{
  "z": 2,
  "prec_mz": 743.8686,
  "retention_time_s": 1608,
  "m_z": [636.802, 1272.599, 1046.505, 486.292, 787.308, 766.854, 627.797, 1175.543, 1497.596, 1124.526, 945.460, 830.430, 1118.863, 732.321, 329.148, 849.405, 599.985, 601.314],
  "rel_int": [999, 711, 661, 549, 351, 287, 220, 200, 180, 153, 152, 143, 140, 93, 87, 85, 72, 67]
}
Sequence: TIPETDTQDPIEK
Probability correct: 0.99
Lower-ranked matches: none in contention
Modifications: none
Formula: C63H103N15O26
Monoisotopic mass: 1485.7199 Da
Matched intensity: 72%
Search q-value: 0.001
Neutral mass: 1485.723 Da
Specificity: one end was not made by the enzyme
Stretches of unproven order: T1-I2, T7-Q8, P10-K13
Annotated peaks:
y4 486.292
y5 601.314
y11-H2O^2 627.797
y11^2 636.802
y7 830.430
y8 945.460
y9 1046.505
y10 1175.543
y11 1272.599

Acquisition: Taxon: Arabidopsis thaliana. Sample details: strain: Col-0; time: 2.5 weeks growth; medium: soil, 16 hour photoperiod. For digestion, trypsin was used. These spectra were measured on Q Exactive.